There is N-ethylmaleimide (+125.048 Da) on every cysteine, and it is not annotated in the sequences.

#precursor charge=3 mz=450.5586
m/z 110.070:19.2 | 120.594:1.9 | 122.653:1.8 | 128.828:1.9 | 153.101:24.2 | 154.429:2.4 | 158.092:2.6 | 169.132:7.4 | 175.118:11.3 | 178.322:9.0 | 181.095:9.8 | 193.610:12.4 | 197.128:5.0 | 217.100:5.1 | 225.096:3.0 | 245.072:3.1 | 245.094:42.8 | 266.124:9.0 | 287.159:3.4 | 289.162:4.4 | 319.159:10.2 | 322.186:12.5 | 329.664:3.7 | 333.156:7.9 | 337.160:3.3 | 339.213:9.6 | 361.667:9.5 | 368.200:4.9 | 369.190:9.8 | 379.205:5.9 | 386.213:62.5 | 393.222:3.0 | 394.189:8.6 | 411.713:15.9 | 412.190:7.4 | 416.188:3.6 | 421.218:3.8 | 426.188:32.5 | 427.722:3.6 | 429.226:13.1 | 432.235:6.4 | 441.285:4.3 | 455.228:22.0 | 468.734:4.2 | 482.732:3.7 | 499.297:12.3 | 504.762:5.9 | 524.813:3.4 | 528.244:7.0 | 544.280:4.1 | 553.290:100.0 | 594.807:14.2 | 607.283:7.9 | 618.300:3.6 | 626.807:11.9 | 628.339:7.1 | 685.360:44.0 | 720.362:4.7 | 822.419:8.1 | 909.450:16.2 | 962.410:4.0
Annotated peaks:
175.118 → y1
289.162 → y3
386.213 → y4
193.610 → y4²⁺
499.297 → y5
628.339 → y6
685.360 → y7
822.419 → y8
411.713 → y8²⁺
909.450 → y9
455.228 → y9²⁺
504.762 → y10²⁺
553.290 → y11²⁺
626.807 → y12²⁺
245.094 → b2
528.244 → b5
333.156 → b6²⁺
361.667 → b7²⁺
426.188 → b8²⁺
482.732 → b9²⁺
158.092 → y1-NH3
368.200 → y4-H2O
369.190 → y4-NH3
544.280 → y11-H2O²⁺
594.807 → y12-CH4SO²⁺
181.095 → b2-CH4SO
217.100 → a2
429.226 → precursor-CH4SO³⁺
169.132 → int. PV-CO
197.128 → int. PV
225.096 → int. SH
421.218 → int. PVSH
607.283 → int. PVSHGE
110.070 → Imm-H
Peptide candidates:
* PM(ox)PVSHGEIPGGR (0.98)
Elemental formula: C57H92N18O18S; Bonds covered: 11 of 12; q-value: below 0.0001; Precursor neutral mass: 1348.654 Da; Residues the ladder does not order: none

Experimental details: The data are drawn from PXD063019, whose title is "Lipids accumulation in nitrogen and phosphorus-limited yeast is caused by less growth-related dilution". Species in the dataset: Yarrowia lipolytica and Rhodotorula toruloides. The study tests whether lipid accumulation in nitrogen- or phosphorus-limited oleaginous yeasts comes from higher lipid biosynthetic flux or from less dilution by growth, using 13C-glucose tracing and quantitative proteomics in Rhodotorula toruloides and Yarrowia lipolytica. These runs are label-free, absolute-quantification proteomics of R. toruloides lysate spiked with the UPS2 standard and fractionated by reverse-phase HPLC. Recorded for this sample: strain: IFO0880; material: cells; method: label-free data-dependent acquisition, Orbitrap Fusion Lumos. Protease for the digest: trypsin. The method of fragmentation was HCD.